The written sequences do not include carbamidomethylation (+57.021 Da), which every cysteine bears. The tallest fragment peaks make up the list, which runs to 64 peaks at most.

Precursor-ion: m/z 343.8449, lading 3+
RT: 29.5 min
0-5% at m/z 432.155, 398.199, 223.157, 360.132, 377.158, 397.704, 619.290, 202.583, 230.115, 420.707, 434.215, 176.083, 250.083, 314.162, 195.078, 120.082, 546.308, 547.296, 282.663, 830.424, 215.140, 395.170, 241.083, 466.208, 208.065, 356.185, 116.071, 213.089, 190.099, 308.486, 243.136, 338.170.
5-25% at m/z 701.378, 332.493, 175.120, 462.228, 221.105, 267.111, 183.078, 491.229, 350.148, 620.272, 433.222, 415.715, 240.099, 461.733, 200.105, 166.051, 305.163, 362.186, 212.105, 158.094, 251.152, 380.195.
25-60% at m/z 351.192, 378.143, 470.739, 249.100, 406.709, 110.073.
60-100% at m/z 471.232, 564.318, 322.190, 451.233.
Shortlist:
  AQEHLEFR, 99%
Mods: none; Molecular formula: C45H68N14O14; Theoretical neutral mass: 1028.5039 Da; Source protein: tRNA (guanine(10)-N(2))-methyltransferase TRMT11 (TRMT11, Q7Z4G4); Position in protein: 15-22; Measured neutral mass: 1028.513 Da; Residues the ladder does not order: A1-Q2
Annotated peaks:
110.073	Imm-H
120.082	Imm-F
158.094	y1-NH3
175.120	y1
183.078	b2-NH3
200.105	b2
215.140	internal LE-CO
223.157	internal HL-CO
243.136	internal LE
249.100	internal EH-H2O
251.152	internal HL
267.111	internal EH
282.663	y4++
305.163	y2-NH3
322.190	y2
338.170	prec-NH3+++
351.192	y5++
362.186	internal EHL-H2O
377.158	internal QEH-H2O
380.195	internal EHL
395.170	internal QEH
406.709	y6-H2O++
415.715	y6++
433.222	y3-H2O
451.233	y3
466.208	b4
470.739	y7-H2O++
471.232	y7-NH3++
546.308	y4-H2O
547.296	y4-NH3
564.318	y4
701.378	y5
830.424	y6

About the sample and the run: Sample species: Homo sapiens. Spectra were acquired by HCD fragmentation.